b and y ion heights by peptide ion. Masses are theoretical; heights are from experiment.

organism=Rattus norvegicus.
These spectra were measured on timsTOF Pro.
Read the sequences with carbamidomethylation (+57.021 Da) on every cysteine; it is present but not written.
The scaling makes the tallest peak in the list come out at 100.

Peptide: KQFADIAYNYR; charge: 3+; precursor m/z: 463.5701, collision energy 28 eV
m/z 338.182, h 40, id y2
m/z 404.229, h 45, id b3
m/z 452.225, h 74, id y3
m/z 475.266, h 53, id b4
m/z 590.293, h 100, id b5
m/z 615.289, h 81, id y4
m/z 686.326, h 31, id y5
m/z 703.377, h 45, id b6
m/z 774.414, h 48, id b7
m/z 799.410, h 38, id y6
m/z 914.437, h 37, id y7

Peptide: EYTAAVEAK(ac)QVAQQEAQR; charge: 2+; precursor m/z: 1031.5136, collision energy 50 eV
m/z 303.178, h 35, id y2
m/z 374.215, h 86, id y3
m/z 394.161, h 14, id b3
m/z 465.198, h 22, id b4
m/z 503.257, h 29, id y4
m/z 536.235, h 35, id b5
m/z 631.316, h 37, id y5
m/z 635.304, h 58, id b6
m/z 759.374, h 100, id y6
m/z 764.346, h 23, id b7
m/z 830.411, h 41, id y7
m/z 835.383, h 18, id b8
m/z 929.480, h 39, id y8
m/z 1005.489, h 20, id b9
m/z 1057.538, h 29, id y9
m/z 1133.547, h 59, id b10
m/z 1227.644, h 14, id y10
m/z 1232.616, h 20, id b11
m/z 1298.681, h 65, id y11
m/z 1427.724, h 5, id y12
m/z 1559.770, h 12, id b14

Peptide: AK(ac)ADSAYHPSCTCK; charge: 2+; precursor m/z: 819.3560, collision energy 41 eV
m/z 242.150, h 28, id b2
m/z 307.143, h 28, id y2
m/z 313.187, h 33, id b3
m/z 408.191, h 26, id y3
m/z 428.214, h 32, id b4
m/z 515.246, h 32, id b5
m/z 568.222, h 18, id y4
m/z 586.283, h 42, id b6
m/z 655.254, h 42, id y5
m/z 749.346, h 49, id b7
m/z 752.307, h 100, id y6
m/z 886.405, h 30, id b8
m/z 889.365, h 43, id y7
m/z 1052.429, h 42, id y8
m/z 1070.490, h 20, id b10
m/z 1123.466, h 41, id y9
m/z 1210.498, h 18, id y10
m/z 1230.521, h 10, id b11
m/z 1325.525, h 19, id y11
m/z 1396.562, h 26, id y12

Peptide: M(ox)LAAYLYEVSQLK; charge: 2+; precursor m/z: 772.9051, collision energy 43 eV
m/z 261.127, h 72, id b2
m/z 332.164, h 94, id b3
m/z 388.255, h 49, id y3
m/z 403.201, h 83, id b4
m/z 475.287, h 100, id y4
m/z 566.264, h 41, id b5
m/z 574.356, h 46, id y5
m/z 679.348, h 17, id b6
m/z 703.398, h 38, id y6
m/z 842.412, h 60, id b7
m/z 866.462, h 82, id y7
m/z 979.546, h 59, id y8
m/z 1070.523, h 53, id b9
m/z 1142.609, h 49, id y9
m/z 1213.646, h 64, id y10
m/z 1284.683, h 40, id y11

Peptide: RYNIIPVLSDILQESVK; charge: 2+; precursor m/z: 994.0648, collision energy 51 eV
m/z 246.181, h 7, id y2
m/z 333.213, h 46, id y3
m/z 462.256, h 44, id y4
m/z 547.299, h 53, id b4
m/z 590.314, h 37, id y5
m/z 660.383, h 100, id b5
m/z 703.398, h 5, id y6
m/z 757.436, h 23, id b6
m/z 816.483, h 11, id y7
m/z 856.504, h 27, id b7
m/z 969.588, h 39, id b8
m/z 1171.647, h 30, id b10
m/z 1284.731, h 23, id b11
m/z 1327.747, h 22, id y12
m/z 1397.815, h 20, id b12
m/z 1654.916, h 5, id b14

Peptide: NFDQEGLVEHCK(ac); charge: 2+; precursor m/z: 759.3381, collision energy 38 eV
m/z 262.119, h 97, id b2
m/z 349.154, h 100, id y2
m/z 377.146, h 72, id b3
m/z 486.213, h 42, id y3
m/z 505.204, h 64, id b4
m/z 615.255, h 86, id y4
m/z 634.247, h 31, id b5
m/z 691.268, h 62, id b6
m/z 714.324, h 46, id y5
m/z 804.352, h 46, id b7
m/z 827.408, h 90, id y6
m/z 884.429, h 27, id y7
m/z 903.421, h 24, id b8
m/z 1013.472, h 76, id y8
m/z 1141.531, h 42, id y9
m/z 1256.558, h 86, id y10

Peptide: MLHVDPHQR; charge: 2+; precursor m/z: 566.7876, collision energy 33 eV
m/z 382.191, h 49, id b3
m/z 481.259, h 10, id b4
m/z 537.289, h 100, id y4
m/z 596.286, h 33, id b5
m/z 652.316, h 58, id y5
m/z 751.385, h 27, id y6
m/z 830.398, h 2, id b7
m/z 888.443, h 18, id y7

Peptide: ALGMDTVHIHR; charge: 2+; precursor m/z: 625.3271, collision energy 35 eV
m/z 242.150, h 61, id b3
m/z 312.178, h 47, id y2
m/z 425.262, h 100, id y3
m/z 488.217, h 45, id b5
m/z 562.321, h 78, id y4
m/z 661.389, h 40, id y5
m/z 762.437, h 18, id y6
m/z 825.392, h 42, id b8
m/z 877.464, h 76, id y7
m/z 938.476, h 7, id b9
m/z 1008.504, h 28, id y8
m/z 1065.526, h 55, id y9
m/z 1075.535, h 26, id b10
m/z 1178.610, h 33, id y10

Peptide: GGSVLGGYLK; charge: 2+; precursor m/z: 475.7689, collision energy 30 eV
m/z 260.197, h 23, id y2
m/z 423.260, h 22, id y3
m/z 480.282, h 48, id y4
m/z 537.303, h 52, id y5
m/z 650.387, h 100, id y6
m/z 749.456, h 14, id y7
m/z 836.488, h 30, id y8

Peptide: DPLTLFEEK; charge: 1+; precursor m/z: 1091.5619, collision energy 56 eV
m/z 405.198, h 94, id y3
m/z 427.219, h 61, id b4
m/z 540.303, h 100, id b5
m/z 552.266, h 89, id y4
m/z 665.350, h 12, id y5
m/z 687.371, h 53, id b6
m/z 766.398, h 78, id y6
m/z 816.414, h 37, id b7
m/z 879.482, h 60, id y7
m/z 945.456, h 53, id b8
m/z 976.535, h 38, id y8

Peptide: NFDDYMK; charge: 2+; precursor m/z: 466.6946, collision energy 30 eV
m/z 278.153, h 88, id y2
m/z 377.146, h 51, id b3
m/z 441.217, h 39, id y3
m/z 556.244, h 41, id y4
m/z 655.236, h 27, id b5
m/z 671.271, h 100, id y5
m/z 818.339, h 84, id y6